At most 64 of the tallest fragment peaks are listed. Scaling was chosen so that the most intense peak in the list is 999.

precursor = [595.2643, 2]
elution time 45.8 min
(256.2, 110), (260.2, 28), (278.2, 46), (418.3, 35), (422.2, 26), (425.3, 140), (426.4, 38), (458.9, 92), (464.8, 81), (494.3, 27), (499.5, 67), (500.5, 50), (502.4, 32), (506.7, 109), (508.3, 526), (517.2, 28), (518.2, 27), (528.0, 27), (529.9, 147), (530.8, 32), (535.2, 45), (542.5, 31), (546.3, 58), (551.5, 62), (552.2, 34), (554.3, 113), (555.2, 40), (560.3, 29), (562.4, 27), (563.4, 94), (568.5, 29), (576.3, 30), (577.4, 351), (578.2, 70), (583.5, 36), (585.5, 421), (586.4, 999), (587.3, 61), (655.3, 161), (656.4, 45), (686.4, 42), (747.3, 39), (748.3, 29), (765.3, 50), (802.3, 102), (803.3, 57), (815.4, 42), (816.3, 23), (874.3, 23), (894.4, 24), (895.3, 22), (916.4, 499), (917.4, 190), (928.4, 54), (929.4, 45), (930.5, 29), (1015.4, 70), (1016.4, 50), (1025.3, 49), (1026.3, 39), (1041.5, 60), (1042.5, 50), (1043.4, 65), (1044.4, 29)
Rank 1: SSVNM(ox)TEFMK
Match probability: 99%
Modifications: oxidation on M5
Molecular formula: C49H80N12O18S2
Measured neutral mass: 1188.514 Da
Ions assigned:
(256.2, 110) b3-H2O, (260.2, 28) n/a, (278.2, 46) y2, (418.3, 35) n/a, (422.2, 26) n/a, (425.3, 140) y3, (426.4, 38) y3 M+1, (458.9, 92) y7(2+), (464.8, 81) n/a, (494.3, 27) n/a, (499.5, 67) n/a, (500.5, 50) n/a, (502.4, 32) n/a, (506.7, 109) n/a, (508.3, 526) y8(2+), (517.2, 28) b5-H2O, (518.2, 27) n/a, (528.0, 27) n/a, (529.9, 147) n/a, (530.8, 32) n/a, (535.2, 45) b5, (542.5, 31) n/a, (546.3, 58) n/a, (551.5, 62) n/a, (552.2, 34) n/a, (554.3, 113) y4, (555.2, 40) y4 M+1, (560.3, 29) n/a, (562.4, 27) n/a, (563.4, 94) n/a, (568.5, 29) n/a, (576.3, 30) n/a, (577.4, 351) n/a, (578.2, 70) n/a, (583.5, 36) n/a, (585.5, 421) n/a, (586.4, 999) p-H2O(2+), (587.3, 61) n/a, (655.3, 161) y5, (656.4, 45) y5 M+1, (686.4, 42) n/a, (747.3, 39) b7-H2O, (748.3, 29) n/a, (765.3, 50) b7, (802.3, 102) y6, (803.3, 57) y6 M+1, (815.4, 42) n/a, (816.3, 23) n/a, (874.3, 23) n/a, (894.4, 24) b8-H2O, (895.3, 22) n/a, (916.4, 499) y7, (917.4, 190) y7 M+1, (928.4, 54) n/a, (929.4, 45) n/a, (930.5, 29) n/a, (1015.4, 70) n/a, (1016.4, 50) n/a, (1025.3, 49) b9-H2O, (1026.3, 39) n/a, (1041.5, 60) n/a, (1042.5, 50) n/a, (1043.4, 65) b9, (1044.4, 29) b9 M+1

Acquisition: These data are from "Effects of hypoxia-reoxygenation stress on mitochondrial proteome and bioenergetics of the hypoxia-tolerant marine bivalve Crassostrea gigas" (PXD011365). In terms of species, the sample is from Magallana gigas. Experimental condition: material: gill mitochondria; extract: phosphoprotein-enriched mitochondrial proteins. Protease: trypsin. Fragmentation mode: CID. Low-resolution MS/MS; allow 0.5 m/z on fragment masses.